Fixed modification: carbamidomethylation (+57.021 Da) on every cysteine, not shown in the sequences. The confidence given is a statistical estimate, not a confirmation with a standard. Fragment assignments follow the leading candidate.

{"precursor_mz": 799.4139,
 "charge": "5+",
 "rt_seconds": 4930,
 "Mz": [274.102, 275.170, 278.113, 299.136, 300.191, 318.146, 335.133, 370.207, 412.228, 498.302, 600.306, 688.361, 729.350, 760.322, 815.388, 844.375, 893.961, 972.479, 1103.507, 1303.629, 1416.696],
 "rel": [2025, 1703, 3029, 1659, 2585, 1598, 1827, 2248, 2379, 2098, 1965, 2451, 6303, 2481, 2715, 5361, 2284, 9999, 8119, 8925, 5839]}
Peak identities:
274.10 → int(TDG)
275.17 → y2
278.11 → int(YN)
300.19 → b3
335.13 → int(NGY)
370.21 → int(LGQA)
412.23 → y3
600.31 → y5
729.35 → y6
815.39 → b9
844.38 → y7
972.48 → y8
1103.51 → y9
1303.63 → y11
1416.70 → y12
Proposed peptide: SLVTDGANGYVIEQYNIEKLGQAIISLMKDESTHQK
Chance of being right: 90%
Calculated mass: 3992.0201 Da
Explained intensity: 84%
Protein: Poly(glycerol-phosphate) alpha-glucosyltransferase (tagE, P13484)
Protein's organism: Bacillus subtilis
Residues the ladder does not order: S1-V3, T4-G9, Y10-I24, S26-L27, S32-T33, Q35-K36

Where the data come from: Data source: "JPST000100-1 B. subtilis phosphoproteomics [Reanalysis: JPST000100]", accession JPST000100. Organism of origin: Bacillus subtilis. Experimental condition: extract: phosphopeptide enrichment. Digested with trypsin. Note that the instrument was TripleTOF 5600.